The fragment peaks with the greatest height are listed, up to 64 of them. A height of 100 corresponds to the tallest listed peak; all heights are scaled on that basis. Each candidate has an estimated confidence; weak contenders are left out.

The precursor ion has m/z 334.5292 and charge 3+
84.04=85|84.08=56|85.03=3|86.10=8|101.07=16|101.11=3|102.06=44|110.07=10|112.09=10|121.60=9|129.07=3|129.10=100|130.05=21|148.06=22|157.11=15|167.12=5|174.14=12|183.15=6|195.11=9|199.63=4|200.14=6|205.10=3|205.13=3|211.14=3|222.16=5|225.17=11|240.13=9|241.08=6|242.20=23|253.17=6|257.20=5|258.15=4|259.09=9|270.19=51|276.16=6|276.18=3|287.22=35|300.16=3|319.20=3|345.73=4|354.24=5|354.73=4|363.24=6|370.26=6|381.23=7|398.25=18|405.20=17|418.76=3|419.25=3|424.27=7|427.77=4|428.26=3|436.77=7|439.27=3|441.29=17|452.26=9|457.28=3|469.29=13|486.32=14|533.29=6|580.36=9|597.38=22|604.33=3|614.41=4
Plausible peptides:
  RLQAKKEE 99%
Formula: C42H76N14O14; Theoretical neutral mass: 1000.5665 Da; Precursor mass error: -0.8 ppm; Intensity explained: 62%; Bond coverage: 6 of 7; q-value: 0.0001; From protein: Large ribosomal subunit protein eL19 (RPL19, P84098); Observed mass: 1000.566 Da; Stretches of unproven order: R1-L2
Interpreted peaks: 148.06 -> y1; 405.20 -> y3; 533.29 -> y4; 604.33 -> y5; 270.19 -> b2; 398.25 -> b3; 199.63 -> b3 2+; 469.29 -> b4; 597.38 -> b5; 363.24 -> b6 2+; 427.77 -> b7 2+; 130.05 -> y1-H2O; 259.09 -> y2-H2O; 258.15 -> y4-H2O 2+; 253.17 -> b2-NH3; 381.23 -> b3-NH3; 452.26 -> b4-NH3; 580.36 -> b5-NH3; 354.24 -> b6-H2O 2+; 354.73 -> b6-NH3 2+; 418.76 -> b7-H2O 2+; 419.25 -> b7-NH3 2+; 242.20 -> a2; 370.26 -> a3; 441.29 -> a4; 457.28 -> internal-AKKE; 84.04 -> immonium E-H2O; 84.08 -> immonium K-NH3; 86.10 -> immonium L/I; 101.07 -> immonium Q; 101.11 -> immonium K; 102.06 -> immonium E; 112.09 -> immonium R-NH3

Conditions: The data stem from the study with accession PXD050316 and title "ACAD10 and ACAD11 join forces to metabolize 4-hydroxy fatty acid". Species sampled: Homo sapiens. The study examines how ACAD10 and ACAD11 metabolize 4-hydroxy fatty acids and how ACAD10 is internally cleaved during maturation. This dataset contains proteomic analysis of HA-tagged ACAD10 pulled down from HepG2 cells, used to map the internal cleavage site of ACAD10 by searching with trypsin or GluC (semi-specific) digestion settings. Experimental condition: material: cell lysate affinity pull-down; extract: anti-HA pull-down. For digestion, Glu-C was used. Fragmentation was carried out by HCD, with Orbitrap Fusion Lumos as the instrument.